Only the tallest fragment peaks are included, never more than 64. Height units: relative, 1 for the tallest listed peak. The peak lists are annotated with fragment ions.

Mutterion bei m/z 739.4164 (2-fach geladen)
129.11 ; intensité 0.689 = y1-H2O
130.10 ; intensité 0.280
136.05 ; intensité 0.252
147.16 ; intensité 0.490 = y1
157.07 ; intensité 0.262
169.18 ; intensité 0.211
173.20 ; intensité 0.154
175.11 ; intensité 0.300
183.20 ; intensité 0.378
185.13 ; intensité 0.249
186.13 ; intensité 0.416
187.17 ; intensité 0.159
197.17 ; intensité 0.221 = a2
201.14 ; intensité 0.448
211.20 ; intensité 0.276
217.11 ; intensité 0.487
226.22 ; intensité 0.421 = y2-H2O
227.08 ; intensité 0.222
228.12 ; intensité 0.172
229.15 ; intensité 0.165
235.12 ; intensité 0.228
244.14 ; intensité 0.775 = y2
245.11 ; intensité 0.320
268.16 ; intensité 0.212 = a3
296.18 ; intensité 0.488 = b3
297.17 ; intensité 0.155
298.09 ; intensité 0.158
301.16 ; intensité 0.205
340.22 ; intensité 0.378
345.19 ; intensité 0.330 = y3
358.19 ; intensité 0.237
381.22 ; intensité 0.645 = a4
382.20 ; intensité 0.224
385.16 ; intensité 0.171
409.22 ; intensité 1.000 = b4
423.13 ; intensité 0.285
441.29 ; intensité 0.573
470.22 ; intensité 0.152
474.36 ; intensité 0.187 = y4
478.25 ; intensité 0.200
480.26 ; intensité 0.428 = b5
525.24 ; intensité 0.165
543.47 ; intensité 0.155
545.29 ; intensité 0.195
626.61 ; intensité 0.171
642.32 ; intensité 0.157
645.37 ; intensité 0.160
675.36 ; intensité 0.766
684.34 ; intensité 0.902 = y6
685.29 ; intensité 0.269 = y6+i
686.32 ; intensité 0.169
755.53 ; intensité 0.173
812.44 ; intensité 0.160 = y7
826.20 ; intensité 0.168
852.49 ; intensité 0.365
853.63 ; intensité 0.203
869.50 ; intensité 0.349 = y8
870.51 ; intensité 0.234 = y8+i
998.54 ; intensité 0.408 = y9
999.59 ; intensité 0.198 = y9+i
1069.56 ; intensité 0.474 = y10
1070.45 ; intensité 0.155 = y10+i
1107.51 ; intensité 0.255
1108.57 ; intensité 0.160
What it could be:
- [Ammonia-loss]-QLALAEGKPIETPK, firm, 99%
Calculated monoisotopic mass: 1476.8188 Da | Error: -0.4 ppm | Intensity explained: 45% | Species: Mus musculus | Order not fixed by the main ion series: Q1-A3, P9-I10

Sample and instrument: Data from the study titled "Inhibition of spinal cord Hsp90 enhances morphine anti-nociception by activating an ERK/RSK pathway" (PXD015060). Organism: Mus musculus. Sample details: material: spinal cord lysate; extract: SDS-PAGE gel slice, in-gel trypsin digest. MS/MS acquired on Orbitrap Fusion Lumos. Fragments were measured at unit resolution, so match them within 0.5 m/z.